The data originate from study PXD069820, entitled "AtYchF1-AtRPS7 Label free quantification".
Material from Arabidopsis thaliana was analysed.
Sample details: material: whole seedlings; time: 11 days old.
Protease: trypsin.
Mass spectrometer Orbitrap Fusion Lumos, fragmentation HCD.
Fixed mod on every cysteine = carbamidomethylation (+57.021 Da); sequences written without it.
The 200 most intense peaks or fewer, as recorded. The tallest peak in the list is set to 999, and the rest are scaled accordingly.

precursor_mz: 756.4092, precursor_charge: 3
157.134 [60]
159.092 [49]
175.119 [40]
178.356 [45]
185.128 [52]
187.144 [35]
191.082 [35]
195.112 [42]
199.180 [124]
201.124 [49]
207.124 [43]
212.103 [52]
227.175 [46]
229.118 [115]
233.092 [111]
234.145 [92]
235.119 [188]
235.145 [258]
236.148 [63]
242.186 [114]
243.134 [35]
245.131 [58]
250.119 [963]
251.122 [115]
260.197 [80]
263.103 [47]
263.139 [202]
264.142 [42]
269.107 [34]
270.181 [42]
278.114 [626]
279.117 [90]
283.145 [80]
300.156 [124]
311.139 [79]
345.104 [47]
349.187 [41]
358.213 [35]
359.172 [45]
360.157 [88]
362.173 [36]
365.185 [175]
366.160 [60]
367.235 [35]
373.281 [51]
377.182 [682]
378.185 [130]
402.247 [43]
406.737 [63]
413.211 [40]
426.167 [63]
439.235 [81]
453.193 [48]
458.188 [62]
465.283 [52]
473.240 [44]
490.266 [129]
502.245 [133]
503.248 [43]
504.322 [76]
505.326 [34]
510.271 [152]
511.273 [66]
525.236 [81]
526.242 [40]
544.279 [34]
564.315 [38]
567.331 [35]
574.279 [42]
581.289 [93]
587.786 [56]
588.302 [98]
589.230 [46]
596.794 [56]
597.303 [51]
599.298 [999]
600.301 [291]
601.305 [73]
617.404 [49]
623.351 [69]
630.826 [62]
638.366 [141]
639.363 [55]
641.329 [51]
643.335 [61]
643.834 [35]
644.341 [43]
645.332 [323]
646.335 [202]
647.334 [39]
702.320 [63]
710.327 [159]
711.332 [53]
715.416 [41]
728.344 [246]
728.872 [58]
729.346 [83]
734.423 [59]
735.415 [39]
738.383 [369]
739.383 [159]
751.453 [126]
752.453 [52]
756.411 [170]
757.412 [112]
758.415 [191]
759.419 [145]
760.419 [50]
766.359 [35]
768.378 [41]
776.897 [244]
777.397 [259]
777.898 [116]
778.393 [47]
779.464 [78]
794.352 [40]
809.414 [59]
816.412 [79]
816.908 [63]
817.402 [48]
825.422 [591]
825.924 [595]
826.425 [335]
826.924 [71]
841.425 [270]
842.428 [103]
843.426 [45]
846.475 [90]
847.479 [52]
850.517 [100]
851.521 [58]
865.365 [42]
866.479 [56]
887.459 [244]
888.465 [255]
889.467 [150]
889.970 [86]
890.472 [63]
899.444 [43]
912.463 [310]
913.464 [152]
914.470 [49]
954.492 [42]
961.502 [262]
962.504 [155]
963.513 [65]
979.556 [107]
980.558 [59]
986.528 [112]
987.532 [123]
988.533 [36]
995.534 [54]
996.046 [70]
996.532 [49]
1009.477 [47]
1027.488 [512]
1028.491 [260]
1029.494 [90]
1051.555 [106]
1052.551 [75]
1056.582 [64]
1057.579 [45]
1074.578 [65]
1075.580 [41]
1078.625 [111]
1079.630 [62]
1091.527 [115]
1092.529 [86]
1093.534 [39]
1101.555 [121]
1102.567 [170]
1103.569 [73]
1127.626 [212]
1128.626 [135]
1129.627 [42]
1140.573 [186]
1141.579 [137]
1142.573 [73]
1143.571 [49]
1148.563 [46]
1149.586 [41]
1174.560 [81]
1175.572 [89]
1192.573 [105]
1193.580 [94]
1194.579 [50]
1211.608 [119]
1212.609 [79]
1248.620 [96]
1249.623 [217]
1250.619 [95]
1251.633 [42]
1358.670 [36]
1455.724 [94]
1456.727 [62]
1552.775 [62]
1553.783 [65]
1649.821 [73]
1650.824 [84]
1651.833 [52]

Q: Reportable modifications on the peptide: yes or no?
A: No, nothing to report.

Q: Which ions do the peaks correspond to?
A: 157.134 internal-AL-CO, 185.128 internal-AL, 195.112 internal-PP, 201.124 internal-LD-CO, 207.124 internal-PH-CO, 229.118 internal-LD, 234.145 y2, 235.119 internal-PH, 235.145 internal-YV-CO, 236.148 internal-YV-CO M+1, 242.186 internal-LK, 243.134 internal-LE, 245.131 internal-PF, 250.119 a2, 251.122 a2 M+1, 263.139 internal-YV, 264.142 internal-YV M+1, 269.107 internal-HM, 278.114 b2, 279.117 b2 M+1, 300.156 y5^2+, 349.187 a3, 358.213 b6^2+, 359.172 b3-H2O, 360.157 b3-NH3, 365.185 y3, 366.160 internal-PHM, 377.182 b3, 378.185 b3 M+1, 406.737 b7^2+, 439.235 internal-PPPF, 453.193 internal-PHMS, 473.240 b4-NH3, 490.266 b4, 502.245 y4, 503.248 y4 M+1, 504.322 internal-YVLK, 505.326 internal-YVLK M+1, 510.271 internal-PPPFA, 511.273 internal-PPPFA M+1, 544.279 internal-PFALD, 564.315 b10^2+, 581.289 y5-H2O, 597.303 y11-H2O^2+, 599.298 y5, 600.301 y5 M+1, 601.305 y5 M+2, 623.351 internal-PPPFAL, 641.329 internal-PPFALD, 710.327 y6-H2O, 711.332 y6-H2O M+1, 715.416 b6, 728.344 y6, 729.346 y6 M+1, 768.378 y14-NH3^2+, 776.897 y14^2+, 777.397 y14^2+ M+1, 777.898 y14^2+ M+2, 816.412 y15-H2O^2+, 816.908 y15-H2O^2+ M+1, 825.422 y15^2+, 825.924 y15^2+ M+1, 826.425 y15^2+ M+2, 826.924 y15^2+ M+3, 841.425 y7, 842.428 y7 M+1, 843.426 y7 M+2, 912.463 y8, 913.464 y8 M+1, 914.470 y8 M+2, 1009.477 y9-H2O, 1027.488 y9, 1028.491 y9 M+1, 1029.494 y9 M+2, 1056.582 b9, 1057.579 b9 M+1, 1127.626 b10, 1128.626 b10 M+1, 1129.627 b10 M+2, 1140.573 y10, 1141.579 y10 M+1, 1142.573 y10 M+2, 1143.571 y10 M+3, 1211.608 y11, 1212.609 y11 M+1, 1358.670 y12, 1455.724 y13, 1456.727 y13 M+1, 1552.775 y14, 1553.783 y14 M+1

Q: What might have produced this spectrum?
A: NYVLKPPPFALDALEPHMSK
Reliability: 0.90
Runners-up: none

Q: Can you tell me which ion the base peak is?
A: m/z 599.298 is due to y5, that is, the last 5 residues (PHMSK), charge 1+.

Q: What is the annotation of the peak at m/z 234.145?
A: Assignment for m/z 234.145: y2, i.e. the last 2 residues (SK), charge 1+.

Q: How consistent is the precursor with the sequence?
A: The expected m/z is 756.4013, making the error +10.5 ppm.

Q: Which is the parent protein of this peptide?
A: Superoxide dismutase [Fe] 1, chloroplastic (FSD1, P21276), residues 10 to 29; it is shared, with other genes numbering 1.